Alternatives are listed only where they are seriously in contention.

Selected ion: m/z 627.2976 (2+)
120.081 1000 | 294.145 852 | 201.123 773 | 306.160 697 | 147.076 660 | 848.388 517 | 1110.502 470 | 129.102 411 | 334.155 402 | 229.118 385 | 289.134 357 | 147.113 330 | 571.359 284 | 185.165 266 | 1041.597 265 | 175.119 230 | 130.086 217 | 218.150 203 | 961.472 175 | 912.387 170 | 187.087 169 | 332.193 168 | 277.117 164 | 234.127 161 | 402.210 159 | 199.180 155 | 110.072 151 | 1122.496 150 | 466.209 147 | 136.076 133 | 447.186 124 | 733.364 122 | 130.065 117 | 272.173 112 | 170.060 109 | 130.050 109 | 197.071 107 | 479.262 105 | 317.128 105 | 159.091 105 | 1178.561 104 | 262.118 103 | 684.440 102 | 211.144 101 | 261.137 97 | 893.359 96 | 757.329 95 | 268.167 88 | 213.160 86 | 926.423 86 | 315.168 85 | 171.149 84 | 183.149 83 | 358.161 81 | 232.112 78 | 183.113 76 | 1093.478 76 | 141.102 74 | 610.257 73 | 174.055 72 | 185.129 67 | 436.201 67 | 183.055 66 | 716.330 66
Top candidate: DLIDW[Dioxidation]ISGM[Oxidation]R
Estimated probability: 25%
Other candidates: -
Peaks accounted for:
120.081 1000 ? | 294.145 852 ? | 201.123 773 a2 | 306.160 697 ? | 147.076 660 ? | 848.388 517 y7-CH4SO | 1110.502 470 ? | 129.102 411 ? | 334.155 402 ? | 229.118 385 b2 | 289.134 357 ? | 147.113 330 ? | 571.359 284 ? | 185.165 266 ? | 1041.597 265 ? | 175.119 230 y1 | 130.086 217 ? | 218.150 203 ? | 961.472 175 y8-CH4SO | 912.387 170 y7 | 187.087 169 ? | 332.193 168 ? | 277.117 164 ? | 234.127 161 ? | 402.210 159 y4-CH4SO | 199.180 155 ? | 110.072 151 ? | 1122.496 150 ? | 466.209 147 y4 | 136.076 133 ? | 447.186 124 ? | 733.364 122 y6-CH4SO | 130.065 117 ? | 272.173 112 ? | 170.060 109 ? | 130.050 109 ? | 197.071 107 ? | 479.262 105 ? | 317.128 105 ? | 159.091 105 imm. W | 1178.561 104 ? | 262.118 103 ? | 684.440 102 ? | 211.144 101 ? | 261.137 97 ? | 893.359 96 ? | 757.329 95 ? | 268.167 88 ? | 213.160 86 ? | 926.423 86 ? | 315.168 85 ? | 171.149 84 ? | 183.149 83 ? | 358.161 81 ? | 232.112 78 ? | 183.113 76 ? | 1093.478 76 ? | 141.102 74 ? | 610.257 73 ? | 174.055 72 ? | 185.129 67 ? | 436.201 67 ? | 183.055 66 ? | 716.330 66 ?

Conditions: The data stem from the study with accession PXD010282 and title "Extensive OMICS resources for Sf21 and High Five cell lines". Species listed for the study: Spodoptera frugiperda and Trichoplusia ni. Sample conditions: strain: Sf21; material: cells; extract: tryptic peptides, high pH reversed-phase prefractionated; method: MaxQuant Andromeda peak list, HCD FTMS. The digestion used trypsin. Note that fragments of known charge are reported as if singly charged.